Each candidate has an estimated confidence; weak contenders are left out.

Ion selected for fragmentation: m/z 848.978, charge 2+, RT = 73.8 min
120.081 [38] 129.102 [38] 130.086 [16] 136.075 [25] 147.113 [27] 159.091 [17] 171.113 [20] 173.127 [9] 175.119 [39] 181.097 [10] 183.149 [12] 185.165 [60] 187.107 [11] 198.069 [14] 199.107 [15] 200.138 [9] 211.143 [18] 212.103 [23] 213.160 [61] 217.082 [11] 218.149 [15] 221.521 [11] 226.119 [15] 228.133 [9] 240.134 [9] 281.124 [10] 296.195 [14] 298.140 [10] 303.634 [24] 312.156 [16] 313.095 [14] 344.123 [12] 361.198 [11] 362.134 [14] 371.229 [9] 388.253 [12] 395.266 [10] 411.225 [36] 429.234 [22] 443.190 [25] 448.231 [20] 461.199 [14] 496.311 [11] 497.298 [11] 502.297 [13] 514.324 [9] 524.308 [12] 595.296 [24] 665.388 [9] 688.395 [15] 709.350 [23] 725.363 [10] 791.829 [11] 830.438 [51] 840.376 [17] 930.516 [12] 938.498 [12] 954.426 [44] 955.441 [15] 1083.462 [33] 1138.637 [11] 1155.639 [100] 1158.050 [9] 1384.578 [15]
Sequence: LVESLPQEIK[Carboxymethyl]ANVAK, 75%
Precursor neutral mass: 1695.941 Da
Labelled peaks:
120.081 [38](?) 129.102 [38](y1-H2O) 130.086 [16](y1-NH3) 136.075 [25](?) 147.113 [27](y1) 159.091 [17](?) 171.113 [20](?) 173.127 [9](?) 175.119 [39](?) 181.097 [10](?) 183.149 [12](?) 185.165 [60](a2) 187.107 [11](?) 198.069 [14](?) 199.107 [15](?) 200.138 [9](y2-H2O) 211.143 [18](?) 212.103 [23](?) 213.160 [61](b2) 217.082 [11](?) 218.149 [15](y2) 221.521 [11](?) 226.119 [15](?) 228.133 [9](?) 240.134 [9](?) 281.124 [10](?) 296.195 [14](?) 298.140 [10](?) 303.634 [24](?) 312.156 [16](?) 313.095 [14](?) 344.123 [12](?) 361.198 [11](?) 362.134 [14](?) 371.229 [9](internal-IK[Carboxymethyl]A) 388.253 [12](?) 395.266 [10](?) 411.225 [36](b4-H2O) 429.234 [22](b4) 443.190 [25](?) 448.231 [20](?) 461.199 [14](?) 496.311 [11](?) 497.298 [11](?) 502.297 [13](y5) 514.324 [9](?) 524.308 [12](b5-H2O) 595.296 [24](?) 665.388 [9](?) 688.395 [15](y6) 709.350 [23](?) 725.363 [10](?) 791.829 [11](?) 830.438 [51](?) 840.376 [17](?) 930.516 [12](y8) 938.498 [12](?) 954.426 [44](?) 955.441 [15](?) 1083.462 [33](?) 1138.637 [11](?) 1155.639 [100](y10) 1158.050 [9](?) 1384.578 [15](?)

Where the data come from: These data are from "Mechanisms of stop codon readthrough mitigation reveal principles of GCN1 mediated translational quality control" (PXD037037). The study's record names Caenorhabditis elegans and Homo sapiens. The proteins had been digested by trypsin. Spectra were acquired by HCD fragmentation; the instrument was Q Exactive HF.